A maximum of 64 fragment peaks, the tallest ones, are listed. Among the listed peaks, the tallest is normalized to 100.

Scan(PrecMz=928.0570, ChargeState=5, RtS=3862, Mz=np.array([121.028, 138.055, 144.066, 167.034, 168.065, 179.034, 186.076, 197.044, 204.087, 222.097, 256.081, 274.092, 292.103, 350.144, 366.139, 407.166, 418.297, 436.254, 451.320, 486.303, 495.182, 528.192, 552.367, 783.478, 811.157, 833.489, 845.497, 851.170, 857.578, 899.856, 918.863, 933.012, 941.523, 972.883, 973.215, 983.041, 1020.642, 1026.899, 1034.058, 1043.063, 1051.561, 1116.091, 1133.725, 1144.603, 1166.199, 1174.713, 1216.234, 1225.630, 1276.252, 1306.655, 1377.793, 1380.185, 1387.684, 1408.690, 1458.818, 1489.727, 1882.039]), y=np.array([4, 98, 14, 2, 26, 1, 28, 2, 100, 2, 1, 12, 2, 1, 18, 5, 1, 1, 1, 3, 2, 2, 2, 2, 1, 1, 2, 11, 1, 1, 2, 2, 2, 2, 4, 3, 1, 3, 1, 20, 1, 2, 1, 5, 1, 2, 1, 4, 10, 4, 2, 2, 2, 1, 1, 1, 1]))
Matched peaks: no assignments
Peptide call: not identified

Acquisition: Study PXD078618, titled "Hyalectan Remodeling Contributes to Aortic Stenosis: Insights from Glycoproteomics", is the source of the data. Source organism: Homo sapiens. Sample details: material: aortic valve leaflet; extract: guanidine HCl extract, glycopeptide enriched (HILIC-Z); multiplexed groups: control valve, noncalcified and calcified regions of diseased valve, pooled reference. Enzyme used for proteolysis: trypsin. Spectra from Orbitrap Ascend, fragmentation method HCD.